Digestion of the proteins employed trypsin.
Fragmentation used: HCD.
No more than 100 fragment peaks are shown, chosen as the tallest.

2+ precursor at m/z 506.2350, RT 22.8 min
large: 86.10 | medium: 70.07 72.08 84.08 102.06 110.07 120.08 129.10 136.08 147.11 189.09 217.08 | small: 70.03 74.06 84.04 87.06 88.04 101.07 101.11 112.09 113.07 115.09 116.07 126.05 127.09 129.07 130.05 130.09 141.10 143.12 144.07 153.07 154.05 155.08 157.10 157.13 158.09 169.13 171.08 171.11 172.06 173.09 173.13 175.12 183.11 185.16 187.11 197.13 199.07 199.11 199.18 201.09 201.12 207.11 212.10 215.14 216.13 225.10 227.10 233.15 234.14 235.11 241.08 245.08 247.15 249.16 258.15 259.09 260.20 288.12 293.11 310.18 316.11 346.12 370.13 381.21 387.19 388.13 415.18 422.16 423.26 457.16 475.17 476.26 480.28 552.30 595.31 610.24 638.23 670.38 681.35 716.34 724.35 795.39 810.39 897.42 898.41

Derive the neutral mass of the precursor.
1010.455 Da; that is (m/z − 1.00728) times 2.

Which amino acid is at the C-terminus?
Lysine, symbol K.

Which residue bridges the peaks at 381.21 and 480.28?
gap=99.07; residue=valine (V); residue mass=99.07

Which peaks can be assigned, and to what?
y1 +K 147.11, y2 +S 234.14, y3 +F 381.21, y4 +V 480.28, y5 +D 595.31, y6 +E 724.35, y7 +A 795.39, b2 +SE 217.08, b3 +A 288.12, y1-H2O 129.10, y1-NH3 130.09, y2-H2O 216.13, b2-H2O 199.07, a2 189.09, internal-AED 316.11, internal-AEDV 415.18, imm. V 72.08, imm. E-H2O 84.04, imm. K-NH3 84.08, imm. D 88.04, imm. K 101.11, imm. E 102.06, imm. F 120.08

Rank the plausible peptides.
1) SEAEDVFSK [0.99]
Likely interfering peptide: ISEEEYIK/2 at m/z 505.76, with b2 201.12, y2 260.20, y3 423.26, y4 552.30, y5 681.35, y6 810.39, y7 897.42